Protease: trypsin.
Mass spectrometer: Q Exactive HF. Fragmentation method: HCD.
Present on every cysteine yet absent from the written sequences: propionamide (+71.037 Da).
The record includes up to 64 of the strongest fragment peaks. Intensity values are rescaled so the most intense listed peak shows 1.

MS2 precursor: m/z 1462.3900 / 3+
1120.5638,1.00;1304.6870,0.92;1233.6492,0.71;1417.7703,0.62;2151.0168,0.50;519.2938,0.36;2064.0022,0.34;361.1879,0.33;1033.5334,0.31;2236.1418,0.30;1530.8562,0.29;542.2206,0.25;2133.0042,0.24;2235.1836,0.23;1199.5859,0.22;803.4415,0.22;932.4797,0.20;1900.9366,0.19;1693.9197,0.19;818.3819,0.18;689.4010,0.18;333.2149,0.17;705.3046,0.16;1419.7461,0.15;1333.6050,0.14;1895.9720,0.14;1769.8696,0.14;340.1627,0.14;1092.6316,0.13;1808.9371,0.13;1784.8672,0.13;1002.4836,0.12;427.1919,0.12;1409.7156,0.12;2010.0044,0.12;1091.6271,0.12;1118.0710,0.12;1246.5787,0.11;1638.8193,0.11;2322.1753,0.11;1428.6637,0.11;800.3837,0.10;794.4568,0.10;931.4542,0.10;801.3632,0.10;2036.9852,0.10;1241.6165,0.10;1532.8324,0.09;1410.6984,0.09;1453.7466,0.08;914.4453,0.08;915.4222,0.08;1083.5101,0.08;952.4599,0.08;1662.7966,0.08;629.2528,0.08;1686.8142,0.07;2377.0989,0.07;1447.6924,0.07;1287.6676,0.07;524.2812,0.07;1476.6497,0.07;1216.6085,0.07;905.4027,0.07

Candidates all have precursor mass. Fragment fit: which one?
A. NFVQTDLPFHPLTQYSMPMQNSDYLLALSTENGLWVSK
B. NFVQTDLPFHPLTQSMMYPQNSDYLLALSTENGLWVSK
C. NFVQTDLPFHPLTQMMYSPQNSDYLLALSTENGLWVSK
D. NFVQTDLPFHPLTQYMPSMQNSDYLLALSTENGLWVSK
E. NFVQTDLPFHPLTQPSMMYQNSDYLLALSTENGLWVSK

C

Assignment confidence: very high, 99%
Interpreted peaks: 333.2149 (y3), 340.1627 (int PQN), 361.1879 (b3), 427.1919 (int SPQN), 519.2938 (y4), 542.2206 (int PQNSD), 689.4010 (y6), 803.4415 (y7), 932.4797 (y8), 1033.5334 (y9), 1118.0710 (y20 2+), 1120.5638 (y10), 1199.5859 (b10), 1233.6492 (y11), 1287.6676 (y12-NH3), 1304.6870 (y12), 1409.7156 (b12), 1417.7703 (y13), 1530.8562 (y14), 1638.8193 (b14), 1693.9197 (y15), 1769.8696 (b15), 1808.9371 (y16), 1895.9720 (y17), 2010.0044 (y18), 2133.0042 (b18-H2O), 2151.0168 (b18), 2322.1753 (y21)